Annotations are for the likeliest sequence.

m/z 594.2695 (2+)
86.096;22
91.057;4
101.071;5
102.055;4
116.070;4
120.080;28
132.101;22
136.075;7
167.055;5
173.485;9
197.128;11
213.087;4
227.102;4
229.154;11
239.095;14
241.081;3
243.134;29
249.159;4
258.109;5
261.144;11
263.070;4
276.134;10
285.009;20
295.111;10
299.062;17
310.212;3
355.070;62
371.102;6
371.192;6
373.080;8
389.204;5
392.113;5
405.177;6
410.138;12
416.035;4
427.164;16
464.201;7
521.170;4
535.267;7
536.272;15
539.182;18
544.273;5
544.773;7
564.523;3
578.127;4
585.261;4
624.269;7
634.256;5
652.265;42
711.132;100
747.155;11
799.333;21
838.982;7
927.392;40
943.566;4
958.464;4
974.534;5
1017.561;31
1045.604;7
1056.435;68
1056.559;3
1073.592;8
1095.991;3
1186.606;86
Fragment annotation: 132.101 (y_1 +L), 261.144 (y_2 +E), 389.204 (y_3 +Q), 536.272 (y_4 +F), 295.111 (b_2 +FM[+15.9949]), 410.138 (b_3 +D), 539.182 (b_4 +E), 652.265 (b_5 +I), 799.333 (b_6 +F), 927.392 (b_7 +Q), 1056.435 (b_8 +E), 243.134 (y_2-H2O), 371.192 (y_3-H2O), 521.170 (b_4-H2O), 634.256 (b_5-H2O), 624.269 (a_5), 585.261 (parent-H2O^2+), 392.113 (internal-M[+15.9949]DE), 405.177 (internal-FQE), 86.096 (imm(L/I)), 101.071 (imm(Q)), 102.055 (imm(E)), 120.080 (imm(F))
Proposed sequence: FM[+15.9949]DEIFQEL
Certainty: firm
PTMs: oxidation on M2 | Theoretical neutral mass: 1186.5216 Da | Precursor error: +2.4 ppm | Share of listed intensity explained: 42% | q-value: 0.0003 | Measured neutral mass: 1186.524 Da

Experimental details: The biological material was derived from Homo sapiens. The sample: run type: fraction series; strain: SK-N-MC expressing HLA-A*02:01; material: cells; health: Ewing sarcoma; treatment: untreated; extract: HLA class I peptides (bb7.2 immunoprecipitation); fraction: 1. Protease digestion: not performed. Acquired on Orbitrap Fusion.